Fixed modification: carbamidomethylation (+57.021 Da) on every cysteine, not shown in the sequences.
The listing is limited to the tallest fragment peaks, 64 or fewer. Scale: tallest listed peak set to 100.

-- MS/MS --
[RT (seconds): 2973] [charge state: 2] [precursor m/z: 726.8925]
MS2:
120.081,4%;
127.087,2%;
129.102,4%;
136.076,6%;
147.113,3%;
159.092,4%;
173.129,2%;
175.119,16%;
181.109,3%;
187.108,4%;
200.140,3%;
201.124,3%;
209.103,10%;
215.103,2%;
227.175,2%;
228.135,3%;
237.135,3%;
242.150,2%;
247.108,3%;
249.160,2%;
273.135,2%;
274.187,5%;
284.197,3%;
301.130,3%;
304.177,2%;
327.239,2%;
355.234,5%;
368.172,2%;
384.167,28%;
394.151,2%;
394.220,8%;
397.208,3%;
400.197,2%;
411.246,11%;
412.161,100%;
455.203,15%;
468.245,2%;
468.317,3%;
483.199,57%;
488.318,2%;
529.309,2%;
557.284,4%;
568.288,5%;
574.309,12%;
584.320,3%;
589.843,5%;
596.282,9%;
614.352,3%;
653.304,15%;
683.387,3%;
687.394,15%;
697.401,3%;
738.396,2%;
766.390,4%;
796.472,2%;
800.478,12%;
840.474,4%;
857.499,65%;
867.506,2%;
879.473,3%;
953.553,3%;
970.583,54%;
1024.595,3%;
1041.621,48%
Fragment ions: {"y(1) +R": 175.119, "y(2) +V": 274.187, "y(3) +H": 411.246, "y(4) +Y": 574.309, "y(5) +L": 687.394, "y(6) +L": 800.478, "y(7) +G": 857.499, "y(8) +L": 970.583, "y(9) +A": 1041.621, "y(10)++ +H": 589.843, "b(3) +[-17.0265]-QYH": 412.161, "b(4) +A": 483.199, "b(5) +L": 596.282, "b(6) +G": 653.304, "b(7) +L": 766.390, "b(8) +L": 879.473, "y(3)-NH3": 394.220, "y(4)-NH3": 557.284, "y(7)-NH3": 840.474, "y(8)-NH3": 953.553, "y(9)-NH3": 1024.595, "b(3)-H2O": 394.151, "a(2)": 247.108, "a(3)": 384.167, "a(4)": 455.203, "a(5)": 568.288, "a(7)": 738.396, "int(HA-CO)": 181.109, "int(HA)": 209.103, "int(LL)": 227.175, "int(HV)": 237.135, "int(ALG)": 242.150, "int(YH-CO)": 273.135, "int(LGL)": 284.197, "int(YH)": 301.130, "int(ALGL)": 355.234, "int(YHV)": 400.197, "immonium Y": 136.076}
What it could be:
1) [-17.0265]-QYHALGLLYHVR 0.99
Molecular formula: C69H101N19O16; Theoretical neutral mass: 1451.7674 Da; Bonds covered: 10 of 11; Order not shown by the fragments: Q1-Y2

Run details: The sample was prepared from Homo sapiens. The sample: clinical group: histologically normal; time: adult; material: monocytes; extract: basic reversed-phase peptide fractionation; method: basic reversed-phase fractionation, LTQ Orbitrap Elite; fraction: 05. Fragmentation was done with HCD.